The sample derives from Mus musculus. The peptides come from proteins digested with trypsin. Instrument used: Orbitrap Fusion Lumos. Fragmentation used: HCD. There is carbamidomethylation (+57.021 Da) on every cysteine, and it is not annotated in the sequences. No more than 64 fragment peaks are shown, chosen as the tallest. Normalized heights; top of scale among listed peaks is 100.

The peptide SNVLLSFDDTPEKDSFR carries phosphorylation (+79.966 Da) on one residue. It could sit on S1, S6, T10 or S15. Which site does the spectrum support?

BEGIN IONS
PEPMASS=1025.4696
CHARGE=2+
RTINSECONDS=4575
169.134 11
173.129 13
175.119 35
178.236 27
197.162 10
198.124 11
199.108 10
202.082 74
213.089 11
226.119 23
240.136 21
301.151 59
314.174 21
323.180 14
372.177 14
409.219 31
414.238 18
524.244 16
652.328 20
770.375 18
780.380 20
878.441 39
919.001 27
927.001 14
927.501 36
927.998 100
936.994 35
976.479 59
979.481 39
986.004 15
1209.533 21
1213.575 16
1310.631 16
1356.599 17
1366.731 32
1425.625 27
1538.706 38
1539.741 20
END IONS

The location is S6: SNVLLS[Phospho]FDDTPEKDSFR. Take y8+ at 979.481, y10+ at 1209.533 and y11+ at 1356.599: this evidence fits S6 and not T10. The evidence from b2+ at 202.082, b3+ at 301.151 and b4+ at 414.238 fits S6 and not S1. The fragment evidence, y3+ at 409.219, y7+ at 878.441 and y8+ at 979.481, agrees with S6 but not with S15.

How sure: 90%
Peak labels: y1+ (175.119) | TP internal (199.108) | b2+ (202.082) | b3+ (301.151) | y3+ (409.219) | b4+ (414.238) | y4+ (524.244) | y7+ (878.441) | precursor-H3PO4++ (976.479) | y8+ (979.481) | y10+ (1209.533) | y11+ (1356.599) | y12-H3PO4+ (1425.625) | y13-H3PO4+ (1538.706)